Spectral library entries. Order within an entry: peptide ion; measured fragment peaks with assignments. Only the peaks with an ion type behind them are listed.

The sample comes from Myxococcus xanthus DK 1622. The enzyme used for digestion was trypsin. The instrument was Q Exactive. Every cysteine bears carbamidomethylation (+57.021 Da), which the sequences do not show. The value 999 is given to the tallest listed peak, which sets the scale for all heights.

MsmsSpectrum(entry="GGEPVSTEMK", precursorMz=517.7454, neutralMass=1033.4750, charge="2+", ions={102.055: (999, "Imm-E"), 115.051: (782, "b(2)"), 396.202: (737, "y(7)(2+)"), 595.275: (727, "y(5)"), 791.396: (663, "y(7)"), 169.134: (592, "int(PV-28)"), 72.082: (403, "Imm-V"), 129.102: (392, "y(1)-18"), 694.344: (295, "y(6)"), 278.153: (290, "y(2)"), 87.056: (283, "a(2)"), 84.081: (282, "Imm-K-17"), 197.129: (265, "int(PV)"), 147.113: (263, "y(1)"), 244.093: (209, "b(3)"), 84.045: (195, "Imm-E-18"), 514.251: (166, "int(PVSTE)"), 508.246: (126, "y(4)"), 187.072: (118, "int(GE)"), 130.087: (111, "y(1)-17"), 216.098: (93, "a(3)"), 227.102: (93, "int(EP)"), 318.131: (86, "int(STE)"), 284.160: (79, "int(PVS)"), 104.053: (76, "Imm-M"), 407.193: (70, "y(3)"), 209.092: (69, "int(EP-18)")})
Confidence: 0.99

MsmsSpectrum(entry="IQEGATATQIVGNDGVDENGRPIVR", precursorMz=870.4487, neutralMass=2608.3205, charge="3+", ions={1184.598: (999, "y(23)(2+)"), 1120.074: (613, "y(22)(2+)"), 242.150: (583, "b(2)"), 1056.048: (464, "y(20)(2+)"), 970.003: (450, "y(18)(2+)"), 606.329: (405, "y(11)(2+)"), 1005.518: (361, "y(19)(2+)"), 798.910: (287, "y(15)(2+)"), 749.374: (281, "y(14)(2+)"), 225.123: (230, "b(2)-17"), 855.451: (225, "y(16)(2+)"), 1175.591: (186, "y(23)-18(2+)"), 258.109: (159, "int(QE)"), 919.479: (159, "y(17)(2+)"), 1211.640: (156, "y(11)"), 940.537: (156, "y(8)"), 1091.568: (135, "y(21)(2+)"), 1240.100: (124, "y(24)-17(2+)"), 371.193: (116, "b(3)"), 230.114: (104, "int(TQ)"), 484.323: (102, "y(4)"), 1422.719: (97, "y(13)-18"), 1111.566: (93, "y(22)-17(2+)"), 470.772: (90, "y(8)(2+)"), 910.972: (90, "y(17)-17(2+)"), 1423.705: (76, "y(13)-17"), 386.166: (73, "int(QEGA)"), 214.155: (73, "a(2)"), 1248.633: (69, "y(24)(2+)")})
Confidence: 0.99

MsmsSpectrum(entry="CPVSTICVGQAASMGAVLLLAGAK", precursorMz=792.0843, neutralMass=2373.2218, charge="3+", ions={912.588: (999, "y(10)"), 1130.659: (542, "y(12)"), 818.352: (411, "b(7)"), 685.463: (400, "y(7)"), 784.528: (342, "y(8)"), 1201.698: (339, "y(13)"), 186.087: (337, "int(GQ)"), 572.377: (306, "y(6)"), 346.209: (303, "y(4)"), 917.417: (285, "b(8)"), 658.325: (267, "b(6)"), 357.159: (262, "b(3)"), 1043.630: (259, "y(11)"), 275.171: (222, "y(3)"), 213.160: (169, "int(VL)"), 640.309: (152, "b(6)-18"), 1272.731: (148, "y(14)"), 1102.502: (142, "b(10)"), 285.155: (138, "int(VGQ)"), 185.165: (129, "int(VL-28)")})
Confidence: 0.95

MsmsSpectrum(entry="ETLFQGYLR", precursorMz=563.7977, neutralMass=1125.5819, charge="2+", ions={86.097: (999, "Imm-L/I"), 120.081: (704, "Imm-F"), 508.288: (462, "y(4)"), 783.414: (396, "y(6)"), 636.346: (386, "y(5)"), 213.087: (288, "b(2)-18"), 175.119: (250, "y(1)"), 896.498: (175, "y(7)"), 326.171: (142, "b(3)-18"), 231.098: (106, "b(2)"), 203.102: (95, "a(2)"), 101.071: (84, "Imm-Q"), 276.134: (80, "int(FQ)"), 102.055: (74, "a(1)"), 288.203: (71, "y(2)"), 84.045: (70, "Imm-E-18"), 187.144: (61, "int(TL-28)"), 136.076: (56, "Imm-Y"), 215.138: (41, "int(TL)"), 158.093: (35, "y(1)-17"), 451.265: (34, "y(3)")})
Confidence: 0.99